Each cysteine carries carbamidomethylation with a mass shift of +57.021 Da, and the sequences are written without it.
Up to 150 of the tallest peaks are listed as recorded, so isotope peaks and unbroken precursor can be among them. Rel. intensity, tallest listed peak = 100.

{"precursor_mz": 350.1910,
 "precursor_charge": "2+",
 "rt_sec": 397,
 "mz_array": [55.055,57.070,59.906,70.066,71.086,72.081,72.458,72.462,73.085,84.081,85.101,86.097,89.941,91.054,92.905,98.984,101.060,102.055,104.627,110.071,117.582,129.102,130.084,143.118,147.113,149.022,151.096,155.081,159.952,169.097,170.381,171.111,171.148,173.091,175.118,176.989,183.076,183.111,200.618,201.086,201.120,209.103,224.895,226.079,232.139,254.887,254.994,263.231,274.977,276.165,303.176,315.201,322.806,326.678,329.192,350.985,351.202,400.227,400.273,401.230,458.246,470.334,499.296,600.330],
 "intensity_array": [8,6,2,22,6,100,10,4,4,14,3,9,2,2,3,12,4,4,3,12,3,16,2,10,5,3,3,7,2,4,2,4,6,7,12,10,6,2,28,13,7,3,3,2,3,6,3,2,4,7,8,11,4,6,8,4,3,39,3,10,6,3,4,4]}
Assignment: EAVPGRA
Match probability: 80%
Observed mass: 698.367 Da
Peaks accounted for: 303.176 = y3, 400.227 = y4, 200.618 = y4++, 499.296 = y5, 201.086 = b2, 183.076 = b2-H2O, 102.055 = a1, 173.091 = a2, 143.118 = internal AV-CO, 155.081 = internal PG, 171.111 = internal AV, 70.066 = imm P, 72.081 = imm V, 73.085 = imm V isotope, 201.120 = y4++ isotope, 401.230 = y4 isotope

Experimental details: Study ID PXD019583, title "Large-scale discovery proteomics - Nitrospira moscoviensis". Taxonomy: Nitrospira moscoviensis. Conditions of this sample: run type: fraction series; strain: M-1; genome: NZ_CP011801.1; material: cells; medium: NOB mineral salts medium with nitrite; setting: membrane bioreactor, steady state; extract: soluble protein fraction, high pH reversed-phase fractionated; fraction: high pH fraction 8. Digested with trypsin. The mass spectrometer used for acquisition was Q Exactive.